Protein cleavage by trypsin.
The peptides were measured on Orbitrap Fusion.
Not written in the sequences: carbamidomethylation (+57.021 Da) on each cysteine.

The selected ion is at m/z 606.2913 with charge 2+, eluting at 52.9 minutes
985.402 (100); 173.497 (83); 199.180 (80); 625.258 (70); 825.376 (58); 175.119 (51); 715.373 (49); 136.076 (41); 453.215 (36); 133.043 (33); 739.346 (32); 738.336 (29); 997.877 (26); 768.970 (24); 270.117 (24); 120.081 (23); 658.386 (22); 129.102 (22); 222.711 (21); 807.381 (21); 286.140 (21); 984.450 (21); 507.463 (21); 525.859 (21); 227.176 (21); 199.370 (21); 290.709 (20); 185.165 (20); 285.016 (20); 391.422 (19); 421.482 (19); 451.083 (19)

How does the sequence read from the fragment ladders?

A precursor at m/z 606.2913 with charge 2+ means a neutral mass of 1210.568 Da.

y-ion ladder, read starting at the C-terminus, from H2O plus a proton (19.018):
y1 175.119: +156.101 = R
y3 453.215: +278.096 = possibly D + Y, or F + M (order not shown)
y5 625.258: +172.043 = possibly D + G (order not shown)
y6 738.336: +113.078 = L/I
y7 825.376: +87.040 = S
y8 985.402: +160.026 = C(+57.02)
Interval from the last y ion to the full peptide (MH+): 226.17 = a gap consistent with L/I + L/I

Result: (226.17 Da)CSL(172.043 Da)(278.096 Da)R, incomplete where a mass is shown. Mass does not tell L from I, so L stands for either.

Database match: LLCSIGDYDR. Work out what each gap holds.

- LL: calculated 226.168, observed 226.17
- GD: calculated 172.048, observed 172.043
- YD: calculated 278.090, observed 278.096
The whole peptide comes to 1210.565 Da, against 1210.568 measured.

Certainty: 99%
Marked peaks: 133.043 [imm(C(cam))], 136.076 [imm(Y)], 175.119 [y(1)], 199.180 [a(2)], 227.176 [b(2)], 286.140 [int. IGD], 453.215 [y(3)], 625.258 [y(5)], 738.336 [y(6)], 825.376 [y(7)], 985.402 [y(8)]